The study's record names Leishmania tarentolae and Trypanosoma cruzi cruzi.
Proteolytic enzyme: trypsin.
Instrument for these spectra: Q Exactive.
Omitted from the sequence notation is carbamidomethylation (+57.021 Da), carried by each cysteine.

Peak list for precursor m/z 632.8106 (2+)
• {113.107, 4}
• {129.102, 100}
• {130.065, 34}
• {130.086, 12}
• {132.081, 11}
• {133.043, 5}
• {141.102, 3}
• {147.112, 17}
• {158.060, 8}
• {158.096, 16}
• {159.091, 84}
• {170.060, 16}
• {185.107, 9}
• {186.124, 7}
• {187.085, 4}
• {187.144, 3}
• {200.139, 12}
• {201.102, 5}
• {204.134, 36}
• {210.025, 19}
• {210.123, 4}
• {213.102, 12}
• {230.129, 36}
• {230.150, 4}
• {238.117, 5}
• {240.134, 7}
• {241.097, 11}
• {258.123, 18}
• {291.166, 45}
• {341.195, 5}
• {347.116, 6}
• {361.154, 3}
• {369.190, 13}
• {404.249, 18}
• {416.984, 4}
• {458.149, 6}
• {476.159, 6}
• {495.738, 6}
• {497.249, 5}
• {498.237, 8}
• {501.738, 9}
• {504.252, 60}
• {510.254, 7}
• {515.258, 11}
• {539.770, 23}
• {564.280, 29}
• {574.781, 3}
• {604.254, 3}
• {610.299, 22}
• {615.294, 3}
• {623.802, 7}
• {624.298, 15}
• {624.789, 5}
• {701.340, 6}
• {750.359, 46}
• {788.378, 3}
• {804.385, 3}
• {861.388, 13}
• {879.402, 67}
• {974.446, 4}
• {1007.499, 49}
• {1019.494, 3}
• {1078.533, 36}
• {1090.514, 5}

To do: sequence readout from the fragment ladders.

At charge 2+, a precursor m/z of 632.8106 gives a neutral mass of 1263.607 Da.

For the y series, read from the C-terminus and start from water plus a proton (19.018):
y1 147.112: +128.094 = K
y2 204.134: +57.022 = G
y3 291.166: +87.032 = S
y4 404.249: +113.083 = L/I
y5 564.280: +160.031 = C(+57.02)
y6 750.359: +186.079 = W
y7 879.402: +129.043 = E
y8 1007.499: +128.097 = K
y9 1078.533: +71.034 = A
Subtracting the last y ion from MH+: 186.08 = W

b-ion ladder, read starting at the N-terminus, from a single proton (1.007):
b2 258.123: +257.116 = a gap (could be A + W, or E + Q, in either order)
b4 515.258: +257.135 = a gap (could be A + W, or E + K, or R + T, in either order)
b5 701.340: +186.082 = W
b7 974.446: +273.106 = a gap (could be C(+57.02) + L/I, or S + W, in either order)
Delta mass, final b ion to full peptide (MH+ minus water): 272.16 = an unresolved gap

The peptide matched here is WAKEWCLSGK; its mass is calculated as 1263.607 Da. These steps cannot tell L from I.

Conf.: 0.99
Fragment ions: 129.102: y1-18, 130.086: y1-17, 133.043: imm C(cam), 147.112: y1, 159.091: imm W, 186.124: y2-18, 200.139: internal-AK, 204.134: y2, 230.129: a2, 258.123: b2, 291.166: y3, 347.116: internal-WC, 361.154: internal-CLS, 369.190: b3-17, 404.249: y4, 458.149: internal-EWC-18, 476.159: internal-EWC, 495.738: y8-17^2, 497.249: b4-18, 498.237: b4-17, 504.252: y8^2, 515.258: b4, 539.770: y9^2, 564.280: y5, 604.254: internal-KEWC, 623.802: parent-18^2, 624.298: parent-17^2, 701.340: b5, 750.359: y6, 879.402: y7, 974.446: b7, 1007.499: y8, 1078.533: y9